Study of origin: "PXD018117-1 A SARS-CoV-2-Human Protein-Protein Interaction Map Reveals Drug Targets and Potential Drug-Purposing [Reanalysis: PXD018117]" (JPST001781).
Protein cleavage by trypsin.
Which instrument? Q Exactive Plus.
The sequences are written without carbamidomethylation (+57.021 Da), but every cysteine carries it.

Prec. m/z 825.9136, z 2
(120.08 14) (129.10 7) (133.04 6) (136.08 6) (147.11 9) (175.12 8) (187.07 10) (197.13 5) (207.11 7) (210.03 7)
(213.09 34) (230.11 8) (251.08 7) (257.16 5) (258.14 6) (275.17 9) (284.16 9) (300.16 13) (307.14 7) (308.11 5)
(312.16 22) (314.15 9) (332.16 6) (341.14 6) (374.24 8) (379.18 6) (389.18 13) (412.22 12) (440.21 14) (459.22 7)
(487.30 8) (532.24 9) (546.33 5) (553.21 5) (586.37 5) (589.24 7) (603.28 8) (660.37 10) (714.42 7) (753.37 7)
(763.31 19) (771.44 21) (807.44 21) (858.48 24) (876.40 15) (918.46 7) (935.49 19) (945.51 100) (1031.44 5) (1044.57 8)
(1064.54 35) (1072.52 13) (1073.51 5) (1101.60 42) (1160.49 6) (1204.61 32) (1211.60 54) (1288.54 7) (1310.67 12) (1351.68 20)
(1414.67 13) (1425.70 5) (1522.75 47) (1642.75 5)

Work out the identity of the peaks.
* 1211.60 = y10
* 1522.75 = y13
* 1064.54 = y9
* 312.16 = internal PDV
* 807.44 = y7
* 935.49 = y8
* 120.08 = Imm-F
* 440.21 = b5
* 412.22 = a5
* 1310.67 = y11
* 660.37 = y6
* 275.17 = y2
* 147.11 = y1
* 374.24 = y3
* 918.46 = y8-NH3
* 129.10 = y1-H2O
* 753.37 = y13-NH3^2
* 459.22 = internal PDVF
* 341.14 = b4
* 258.14 = y2-NH3
* 257.16 = y2-H2O
* 1425.70 = y12
* 546.33 = y5

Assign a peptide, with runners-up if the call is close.
GAPDVFEQFNTAVQK (very high, 99%)

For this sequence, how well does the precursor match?
Calculation gives m/z 825.9097, hence an error of +4.7 ppm.